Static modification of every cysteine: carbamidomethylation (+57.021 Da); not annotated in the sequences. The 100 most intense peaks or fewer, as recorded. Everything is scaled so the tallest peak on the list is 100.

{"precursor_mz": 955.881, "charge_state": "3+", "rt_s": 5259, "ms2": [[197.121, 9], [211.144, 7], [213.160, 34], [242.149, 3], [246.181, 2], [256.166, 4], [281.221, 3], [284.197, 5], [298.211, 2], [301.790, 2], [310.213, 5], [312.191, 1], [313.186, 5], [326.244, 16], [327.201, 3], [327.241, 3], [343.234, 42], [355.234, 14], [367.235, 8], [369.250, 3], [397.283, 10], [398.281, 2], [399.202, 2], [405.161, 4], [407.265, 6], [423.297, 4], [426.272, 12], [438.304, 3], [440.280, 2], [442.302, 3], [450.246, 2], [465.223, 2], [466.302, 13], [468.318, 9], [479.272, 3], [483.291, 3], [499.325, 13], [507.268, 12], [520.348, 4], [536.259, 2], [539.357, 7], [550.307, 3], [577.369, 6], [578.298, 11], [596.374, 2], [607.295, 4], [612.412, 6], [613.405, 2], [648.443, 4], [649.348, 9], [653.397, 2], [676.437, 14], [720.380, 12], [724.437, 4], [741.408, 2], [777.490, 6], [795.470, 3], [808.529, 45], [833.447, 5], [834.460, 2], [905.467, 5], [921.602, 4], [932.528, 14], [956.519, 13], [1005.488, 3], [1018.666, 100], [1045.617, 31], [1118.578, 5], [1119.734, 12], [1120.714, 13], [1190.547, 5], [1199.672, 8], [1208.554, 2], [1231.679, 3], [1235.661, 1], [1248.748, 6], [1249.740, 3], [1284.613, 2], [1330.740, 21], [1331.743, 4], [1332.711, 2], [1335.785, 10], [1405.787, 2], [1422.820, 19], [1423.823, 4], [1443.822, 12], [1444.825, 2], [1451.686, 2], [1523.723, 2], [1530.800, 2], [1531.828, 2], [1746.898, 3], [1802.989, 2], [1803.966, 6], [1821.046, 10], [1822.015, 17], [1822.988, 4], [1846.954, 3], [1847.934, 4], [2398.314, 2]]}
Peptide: VIIAAAGGAAHLPGMISSETPLPVIGVPVK
Probability correct: 0.99
Formula: C131H221N33O36S
Calculated monoisotopic mass: 2864.6198 Da
Organism: Sordaria macrospora
Precursor neutral mass: 2864.621 Da
Labelled peaks: internal LP (211.14) | b2 (213.16) | y2 (246.18) | internal IAA (256.17) | internal IIA (298.21) | internal LPV (310.21) | internal TPL (312.19) | b3 (326.24) | internal IAAA (327.20) | y3 (343.23) | internal PVIG (367.24) | internal IIAA (369.25) | b4 (397.28) | internal SSET (405.16) | internal PLPV (407.27) | internal LPVI (423.30) | y4 (442.30) | internal PVIGV (466.30) | b5 (468.32) | y5 (499.33) | internal PLPVI (520.35) | b6 (539.36) | internal PLPVIG (577.37) | b7 (596.37) | y6 (612.41) | b8 (653.40) | b9 (724.44) | b10 (795.47) | y8 (808.53) | y9 (921.60) | b11 (932.53) | y10 (1018.67) | b12 (1045.62) | y11 (1119.73) | b14 (1199.67) | y12 (1248.75) | b15 (1330.74) | b15 M+1 (1331.74) | y13 (1335.79) | y14-NH3 (1405.79) | y14 (1422.82) | y14 M+1 (1423.82) | b16 (1443.82) | b16 M+1 (1444.83) | b19 (1746.90) | y18-H2O (1802.99) | y18-NH3 (1803.97) | y18 (1821.05) | b20 (1847.93) | y25 (2398.31)

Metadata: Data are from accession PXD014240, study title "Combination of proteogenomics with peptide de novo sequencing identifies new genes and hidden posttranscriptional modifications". Sampled organism(s): Sordaria macrospora. Conditions of this sample: strain: R19027 (wild type); genotype: wild type; genome: PRJNA391581; material: mycelium; time: 7 days; medium: BMM liquid medium; method: trypsin digestion, pH 8. The protease used was trypsin.